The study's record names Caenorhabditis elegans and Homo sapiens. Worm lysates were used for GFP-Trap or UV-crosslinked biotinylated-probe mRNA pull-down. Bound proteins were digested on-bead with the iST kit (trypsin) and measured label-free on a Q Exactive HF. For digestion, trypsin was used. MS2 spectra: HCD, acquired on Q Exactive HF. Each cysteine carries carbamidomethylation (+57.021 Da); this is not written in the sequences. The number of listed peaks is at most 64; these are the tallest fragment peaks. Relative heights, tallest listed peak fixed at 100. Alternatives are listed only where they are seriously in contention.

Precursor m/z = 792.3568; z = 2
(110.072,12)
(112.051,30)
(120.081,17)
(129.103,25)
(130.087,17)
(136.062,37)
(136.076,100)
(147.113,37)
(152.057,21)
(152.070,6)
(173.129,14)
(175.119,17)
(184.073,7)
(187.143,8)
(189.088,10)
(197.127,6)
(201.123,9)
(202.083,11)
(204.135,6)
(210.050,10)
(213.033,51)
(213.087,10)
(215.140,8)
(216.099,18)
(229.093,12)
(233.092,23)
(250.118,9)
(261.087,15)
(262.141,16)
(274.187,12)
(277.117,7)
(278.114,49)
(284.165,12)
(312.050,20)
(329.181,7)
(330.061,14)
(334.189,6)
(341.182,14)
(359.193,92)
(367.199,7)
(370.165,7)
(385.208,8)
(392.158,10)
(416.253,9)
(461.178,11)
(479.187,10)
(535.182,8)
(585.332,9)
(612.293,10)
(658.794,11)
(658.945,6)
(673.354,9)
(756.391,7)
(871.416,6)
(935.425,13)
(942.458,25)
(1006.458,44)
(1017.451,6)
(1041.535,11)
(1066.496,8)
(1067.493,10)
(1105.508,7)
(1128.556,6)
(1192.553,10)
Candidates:
- YNNSVADM(ox)NSLPDK (0.99)
PTMs: oxidation on M8 | Theoretical neutral mass: 1582.6933 Da | Error: +3.6 ppm | Explained intensity: 56% | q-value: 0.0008 | Protein's organism: Caenorhabditis elegans | Measured neutral mass: 1582.699 Da | Order not fixed by the main ion series: Y1-N2, D7-M8, N9-L11
Marked peaks: 147.113 [y1] | 262.141 [y2] | 359.193 [y3] | 673.354 [y6] | 935.425 [y8] | 1006.458 [y9] | 1105.508 [y10] | 1192.553 [y11] | 278.114 [b2] | 392.158 [b3] | 479.187 [b4] | 129.103 [y1-18] | 130.087 [y1-17] | 341.182 [y3-18] | 756.391 [y7-64] | 871.416 [y8-64] | 942.458 [y9-64] | 1128.556 [y11-64] | 261.087 [b2-17] | 461.178 [b4-18] | 250.118 [a2] | 173.129 [SL-28 internal] | 184.073 [NS-18 internal] | 201.123 [SL internal] | 202.083 [NS internal] | 213.087 [PD internal] | 229.093 [NN internal] | 136.076 [imm(Y)]